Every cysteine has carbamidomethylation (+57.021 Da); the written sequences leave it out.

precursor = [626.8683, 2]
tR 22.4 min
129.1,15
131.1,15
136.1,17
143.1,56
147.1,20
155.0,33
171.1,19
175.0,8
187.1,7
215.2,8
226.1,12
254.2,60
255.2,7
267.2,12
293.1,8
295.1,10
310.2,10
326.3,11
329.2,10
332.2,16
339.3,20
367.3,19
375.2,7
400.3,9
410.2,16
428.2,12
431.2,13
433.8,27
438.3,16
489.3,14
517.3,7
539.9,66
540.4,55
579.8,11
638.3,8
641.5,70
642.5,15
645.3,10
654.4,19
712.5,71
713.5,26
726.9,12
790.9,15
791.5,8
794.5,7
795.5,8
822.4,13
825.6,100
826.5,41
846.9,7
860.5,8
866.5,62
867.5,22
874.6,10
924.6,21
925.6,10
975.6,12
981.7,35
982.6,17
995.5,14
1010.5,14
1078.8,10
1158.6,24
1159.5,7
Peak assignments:
332.2  y3
431.2  y4
641.5  y6
712.5  y7
825.6  y8
924.6  y9
981.7  y10
1078.8  y11
539.9  y11++
175.0  b2
329.2  b4
428.2  b5
822.4  b9
254.2  b3-H2O
410.2  b5-H2O
400.3  a5
794.5  a9
147.1  a2 or y1
642.5  y6 iso1
713.5  y7 iso1
826.5  y8 iso1
925.6  y9 iso1
982.6  y10 iso1
Call: SSPGVIAPLVGQK (prob. 99%)
PTMs: none
Formula: C56H97N15O17
Monoisotopic mass: 1251.7187 Da
Cleavages seen: 8 of 12
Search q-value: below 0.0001
From protein: Aldo/keto reductase (Nmar_0937, A9A2C2)
Position in protein: 323-335
Taxon: Nitrosopumilus maritimus
Order not shown by the fragments: P8-L9, G11-K13

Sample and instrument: In terms of species, the sample is from Nitrosopumilus maritimus SCM1. Sample details: strain: SCM1; material: whole cells; medium: trace metal clean medium with 1 mM ammonia. Cleavage enzyme: trypsin. Spectra were acquired on Orbitrap Fusion. MS2 resolution: low (0.5 m/z tolerance).